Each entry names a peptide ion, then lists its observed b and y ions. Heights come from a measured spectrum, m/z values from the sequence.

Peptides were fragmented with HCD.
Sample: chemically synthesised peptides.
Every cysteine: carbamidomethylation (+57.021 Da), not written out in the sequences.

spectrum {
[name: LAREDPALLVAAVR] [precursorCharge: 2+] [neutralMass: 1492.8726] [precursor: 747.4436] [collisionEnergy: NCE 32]
175.119 ... 170 [y(1)]
185.128 ... 20 [b(2)]
341.230 ... 50 [b(3)]
345.224 ... 20 [y(3)]
416.262 ... 30 [y(4)]
433.740 ... 40 [b(8)(2+)]
470.272 ... 30 [b(4)]
490.282 ... 80 [b(9)(2+)]
515.330 ... 30 [y(5)]
539.816 ... 50 [b(10)(2+)]
575.335 ... 40 [b(11)(2+)]
585.299 ... 999 [b(5)]
628.414 ... 30 [y(6)]
655.383 ... 20 [y(12)(2+)]
690.902 ... 20 [y(13)(2+)]
741.498 ... 30 [y(7)]
753.389 ... 30 [b(7)]
812.535 ... 10 [y(8)]
866.473 ... 80 [b(8)]
909.588 ... 979 [y(9)]
979.557 ... 80 [b(9)]
1024.615 ... 60 [y(10)]
1078.625 ... 30 [b(10)]
1149.663 ... 30 [b(11)]
1153.658 ... 70 [y(11)]
1220.700 ... 40 [b(12)]
1319.768 ... 50 [b(13)]
}

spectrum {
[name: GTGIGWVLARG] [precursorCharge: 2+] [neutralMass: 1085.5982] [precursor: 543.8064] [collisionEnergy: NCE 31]
159.076 ... 100 [b(2)]
216.098 ... 410 [b(3)]
232.140 ... 30 [y(2)]
303.178 ... 100 [y(3)]
329.182 ... 90 [b(4)]
351.208 ... 10 [y(6)(2+)]
386.203 ... 40 [b(5)]
416.262 ... 210 [y(4)]
436.261 ... 10 [y(8)(2+)]
515.330 ... 360 [y(5)]
572.283 ... 30 [b(6)]
671.351 ... 20 [b(7)]
701.409 ... 260 [y(6)]
758.431 ... 999 [y(7)]
871.515 ... 60 [y(8)]
928.536 ... 80 [y(9)]
}

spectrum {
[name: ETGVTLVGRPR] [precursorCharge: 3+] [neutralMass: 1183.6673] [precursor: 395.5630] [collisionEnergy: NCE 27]
175.119 ... 20 [y(1)]
243.151 ... 20 [y(4)(2+)]
272.172 ... 20 [y(2)]
292.685 ... 70 [y(5)(2+)]
349.227 ... 130 [y(6)(2+)]
399.751 ... 999 [y(7)(2+)]
449.285 ... 110 [y(8)(2+)]
477.796 ... 589 [y(9)(2+)]
485.294 ... 30 [y(4)]
528.320 ... 70 [y(10)(2+)]
584.363 ... 40 [y(5)]
798.494 ... 10 [y(7)]
}

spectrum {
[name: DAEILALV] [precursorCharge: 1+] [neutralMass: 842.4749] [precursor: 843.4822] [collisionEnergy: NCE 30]
231.170 ... 60 [y(2)]
316.114 ... 170 [b(3)]
415.292 ... 50 [y(4)]
429.198 ... 320 [b(4)]
542.282 ... 350 [b(5)]
613.319 ... 999 [b(6)]
726.403 ... 290 [b(7)]
}

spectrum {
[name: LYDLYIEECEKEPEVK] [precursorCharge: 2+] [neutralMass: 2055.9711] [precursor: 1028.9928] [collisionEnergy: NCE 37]
147.113 ... 70 [y(1)]
246.181 ... 170 [y(2)]
277.155 ... 290 [b(2)]
375.224 ... 20 [y(3)]
392.182 ... 999 [b(3)]
472.277 ... 330 [y(4)]
505.266 ... 110 [b(4)]
601.319 ... 40 [y(5)]
668.329 ... 30 [b(5)]
729.414 ... 50 [y(6)]
858.457 ... 20 [y(7)]
1018.487 ... 30 [y(8)]
1147.530 ... 30 [y(9)]
1276.573 ... 60 [y(10)]
1389.657 ... 40 [y(11)]
1552.720 ... 10 [y(12)]
}

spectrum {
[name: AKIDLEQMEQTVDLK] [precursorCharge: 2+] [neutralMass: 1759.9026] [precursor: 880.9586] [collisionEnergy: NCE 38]
147.113 ... 809 [y(1)]
200.139 ... 999 [b(2)]
260.197 ... 869 [y(2)]
313.223 ... 450 [b(3)]
375.224 ... 659 [y(3)]
428.250 ... 480 [b(4)]
474.292 ... 250 [y(4)]
541.334 ... 80 [b(5)]
575.340 ... 450 [y(5)]
670.377 ... 80 [b(6)]
703.398 ... 180 [y(6)]
798.436 ... 120 [b(7)]
832.441 ... 170 [y(7)]
929.476 ... 100 [b(8)]
963.482 ... 220 [y(8)]
1058.519 ... 60 [b(9)]
1091.540 ... 130 [y(9)]
1186.577 ... 60 [b(10)]
1220.583 ... 170 [y(10)]
1333.667 ... 70 [y(11)]
1448.694 ... 100 [y(12)]
1561.778 ... 80 [y(13)]
}

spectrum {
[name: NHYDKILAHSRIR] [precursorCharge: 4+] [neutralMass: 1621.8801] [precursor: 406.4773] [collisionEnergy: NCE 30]
175.119 ... 110 [y(1)]
252.109 ... 160 [b(2)]
266.172 ... 10 [y(4)(2+)]
288.203 ... 20 [y(2)]
322.538 ... 30 [y(8)(3+)]
334.701 ... 80 [y(5)(2+)]
365.237 ... 20 [y(9)(3+)]
370.220 ... 340 [y(6)(2+)]
386.193 ... 30 [b(6)(2+)]
403.579 ... 10 [y(10)(3+)]
415.172 ... 50 [b(3)]
426.762 ... 999 [y(7)(2+)]
457.933 ... 40 [y(11)(3+)]
483.304 ... 220 [y(8)(2+)]
503.620 ... 30 [y(12)(3+)]
530.199 ... 90 [b(4)]
531.336 ... 20 [y(4)]
547.351 ... 50 [y(9)(2+)]
604.865 ... 40 [y(10)(2+)]
658.294 ... 50 [b(5)]
771.378 ... 10 [b(6)]
}

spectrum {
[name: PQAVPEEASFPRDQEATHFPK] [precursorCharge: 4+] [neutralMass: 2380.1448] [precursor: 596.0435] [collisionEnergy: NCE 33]
147.113 ... 110 [y(1)]
226.119 ... 300 [b(2)]
244.166 ... 559 [y(2)]
297.156 ... 480 [b(3)]
391.234 ... 180 [y(3)]
396.224 ... 999 [b(4)]
442.558 ... 30 [y(11)(3+)]
491.581 ... 20 [y(12)(3+)]
493.277 ... 70 [b(5)]
520.592 ... 10 [y(13)(3+)]
528.293 ... 40 [y(4)]
587.285 ... 30 [y(15)(3+)]
622.320 ... 250 [b(6)]
629.341 ... 50 [y(5)]
655.330 ... 30 [b(12)(2+)]
662.650 ... 130 [y(17)(3+)]
663.333 ... 490 [y(11)(2+)]
700.378 ... 30 [y(6)]
736.868 ... 160 [y(12)(2+)]
751.362 ... 160 [b(7)]
780.384 ... 440 [y(13)(2+)]
815.902 ... 300 [y(14)(2+)]
822.399 ... 20 [b(8)]
829.420 ... 20 [y(7)]
880.424 ... 170 [y(15)(2+)]
909.431 ... 40 [b(9)]
927.437 ... 40 [b(17)(2+)]
944.945 ... 80 [y(16)(2+)]
993.471 ... 70 [y(17)(2+)]
}

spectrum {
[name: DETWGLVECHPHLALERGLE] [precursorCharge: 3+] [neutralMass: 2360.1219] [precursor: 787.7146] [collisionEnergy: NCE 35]
148.060 ... 170 [y(1)]
245.077 ... 989 [b(2)]
261.145 ... 100 [y(2)]
346.124 ... 450 [b(3)]
474.267 ... 130 [y(4)]
519.291 ... 90 [y(9)(2+)]
567.817 ... 180 [y(10)(2+)]
589.225 ... 60 [b(5)]
603.310 ... 80 [y(5)]
636.346 ... 110 [y(11)(2+)]
702.309 ... 30 [b(6)]
716.362 ... 320 [y(12)(2+)]
780.883 ... 320 [y(13)(2+)]
787.431 ... 509 [y(7)]
830.417 ... 480 [y(14)(2+)]
886.959 ... 190 [y(15)(2+)]
900.515 ... 210 [y(8)]
915.470 ... 999 [y(16)(2+)]
1008.510 ... 210 [y(17)(2+)]
1037.574 ... 150 [y(9)]
1059.033 ... 60 [y(18)(2+)]
1134.627 ... 889 [y(10)]
1271.686 ... 70 [y(11)]
1431.716 ... 20 [y(12)]
}

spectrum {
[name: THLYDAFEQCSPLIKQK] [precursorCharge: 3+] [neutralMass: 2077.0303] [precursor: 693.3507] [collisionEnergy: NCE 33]
147.113 ... 170 [y(1)]
239.114 ... 999 [b(2)]
275.171 ... 240 [y(2)]
352.198 ... 529 [b(3)]
363.747 ... 170 [y(6)(2+)]
403.266 ... 599 [y(3)]
407.263 ... 60 [y(7)(2+)]
424.701 ... 40 [b(7)(2+)]
487.279 ... 80 [y(8)(2+)]
489.222 ... 70 [b(8)(2+)]
515.261 ... 110 [b(4)]
516.350 ... 280 [y(4)]
551.308 ... 40 [y(9)(2+)]
553.251 ... 30 [b(9)(2+)]
615.829 ... 30 [y(10)(2+)]
629.434 ... 90 [y(5)]
630.288 ... 280 [b(5)]
633.266 ... 20 [b(10)(2+)]
689.363 ... 50 [y(11)(2+)]
701.325 ... 869 [b(6)]
724.882 ... 50 [y(12)(2+)]
726.487 ... 739 [y(6)]
782.395 ... 50 [y(13)(2+)]
813.519 ... 380 [y(7)]
848.394 ... 609 [b(7)]
863.927 ... 80 [y(14)(2+)]
920.469 ... 70 [y(15)(2+)]
973.550 ... 320 [y(8)]
977.436 ... 340 [b(8)]
1101.609 ... 130 [y(9)]
1105.495 ... 120 [b(9)]
1230.651 ... 110 [y(10)]
1265.526 ... 40 [b(10)]
1377.719 ... 40 [y(11)]
1562.694 ... 30 [b(13)]
}

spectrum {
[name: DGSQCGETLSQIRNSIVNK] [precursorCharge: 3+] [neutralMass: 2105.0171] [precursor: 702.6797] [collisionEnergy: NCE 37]
147.113 ... 559 [y(1)]
173.056 ... 569 [b(2)]
260.088 ... 240 [b(3)]
261.156 ... 999 [y(2)]
360.224 ... 340 [y(3)]
388.146 ... 100 [b(4)]
473.308 ... 50 [y(4)]
579.833 ... 160 [y(10)(2+)]
636.375 ... 110 [y(11)(2+)]
686.899 ... 270 [y(12)(2+)]
751.420 ... 100 [y(13)(2+)]
779.931 ... 290 [y(14)(2+)]
859.946 ... 90 [y(15)(2+)]
943.568 ... 160 [y(8)]
1071.627 ... 130 [y(9)]
1158.659 ... 400 [y(10)]
1271.743 ... 210 [y(11)]
1372.791 ... 130 [y(12)]
}